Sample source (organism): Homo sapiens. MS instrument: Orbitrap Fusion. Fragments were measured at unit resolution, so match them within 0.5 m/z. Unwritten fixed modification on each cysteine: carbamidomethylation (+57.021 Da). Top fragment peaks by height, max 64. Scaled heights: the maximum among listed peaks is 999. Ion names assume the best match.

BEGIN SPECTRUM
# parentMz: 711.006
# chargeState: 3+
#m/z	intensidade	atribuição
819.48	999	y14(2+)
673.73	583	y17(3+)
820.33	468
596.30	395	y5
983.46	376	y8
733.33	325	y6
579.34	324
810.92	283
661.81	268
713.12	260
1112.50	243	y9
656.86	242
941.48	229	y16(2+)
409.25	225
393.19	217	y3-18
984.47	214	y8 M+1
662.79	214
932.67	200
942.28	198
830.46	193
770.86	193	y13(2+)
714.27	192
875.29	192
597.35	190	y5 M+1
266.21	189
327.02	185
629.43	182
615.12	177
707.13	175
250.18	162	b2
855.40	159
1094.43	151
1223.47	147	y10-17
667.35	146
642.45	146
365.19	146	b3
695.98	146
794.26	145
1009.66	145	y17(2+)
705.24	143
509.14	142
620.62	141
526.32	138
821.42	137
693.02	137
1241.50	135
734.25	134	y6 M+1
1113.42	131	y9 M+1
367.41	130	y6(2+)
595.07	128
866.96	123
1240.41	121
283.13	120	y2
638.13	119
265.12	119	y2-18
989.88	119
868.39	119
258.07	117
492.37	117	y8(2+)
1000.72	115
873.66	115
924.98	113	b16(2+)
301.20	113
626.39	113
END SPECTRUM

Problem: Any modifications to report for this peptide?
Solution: Yes, this peptide carries a heavy SILAC label on K2 and a heavy SILAC label on K18.

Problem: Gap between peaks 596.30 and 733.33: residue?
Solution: With a residue mass of 137.06, histidine (H) matches the gap of 137.03.

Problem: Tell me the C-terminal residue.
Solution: K (lysine).

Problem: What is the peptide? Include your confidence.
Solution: IK[+8.0142]DEPDNAQEYSHGQQQK[+8.0142] [99%]